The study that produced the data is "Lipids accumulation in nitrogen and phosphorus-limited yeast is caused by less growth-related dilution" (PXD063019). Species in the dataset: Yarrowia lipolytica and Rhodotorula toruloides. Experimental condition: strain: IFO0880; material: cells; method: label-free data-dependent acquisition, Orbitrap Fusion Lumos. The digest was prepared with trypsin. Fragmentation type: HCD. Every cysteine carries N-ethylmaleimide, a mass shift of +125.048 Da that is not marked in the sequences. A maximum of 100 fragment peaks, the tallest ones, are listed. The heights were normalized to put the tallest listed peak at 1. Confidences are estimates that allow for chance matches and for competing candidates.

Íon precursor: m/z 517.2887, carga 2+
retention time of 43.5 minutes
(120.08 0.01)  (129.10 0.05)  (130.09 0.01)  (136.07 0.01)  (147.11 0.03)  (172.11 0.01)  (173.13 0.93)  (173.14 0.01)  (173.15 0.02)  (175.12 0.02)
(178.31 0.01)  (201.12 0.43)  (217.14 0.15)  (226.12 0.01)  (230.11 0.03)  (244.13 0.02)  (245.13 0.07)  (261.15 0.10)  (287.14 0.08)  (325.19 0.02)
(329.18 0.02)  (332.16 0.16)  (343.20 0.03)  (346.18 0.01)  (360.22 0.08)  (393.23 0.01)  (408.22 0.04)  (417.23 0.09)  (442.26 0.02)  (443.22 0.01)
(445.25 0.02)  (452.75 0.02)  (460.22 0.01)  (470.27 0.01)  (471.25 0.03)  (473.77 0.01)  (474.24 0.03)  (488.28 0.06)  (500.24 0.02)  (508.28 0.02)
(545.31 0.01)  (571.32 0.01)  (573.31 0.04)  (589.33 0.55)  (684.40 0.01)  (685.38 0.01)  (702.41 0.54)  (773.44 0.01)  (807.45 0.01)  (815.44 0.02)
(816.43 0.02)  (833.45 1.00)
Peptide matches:
- SLMITQVNK [99%]
Molecular formula: C44H80N12O14S
Calculated mass: 1032.5638 Da
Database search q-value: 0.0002
Order not fixed by the main ion series: none
Interpreted peaks:
129.10 → y1-H2O
130.09 → y1-NH3
147.11 → y1
173.13 → a2
201.12 → b2
217.14 → internal LM-CO
230.11 → internal TQ
244.13 → y2-NH3
245.13 → internal LM
261.15 → y2
329.18 → internal TQV
332.16 → b3
343.20 → y3-NH3
346.18 → internal MIT
360.22 → y3
408.22 → y7-H2O++
417.23 → y7++
442.26 → internal ITQV
443.22 → internal TQVN
445.25 → b4
470.27 → y4-H2O
471.25 → y4-NH3
473.77 → y8++
474.24 → internal MITQ
488.28 → y4
508.28 → precursor-H2O++
571.32 → y5-H2O
589.33 → y5
684.40 → y6-H2O
685.38 → y6-NH3
702.41 → y6
815.44 → y7-H2O
816.43 → y7-NH3
833.45 → y7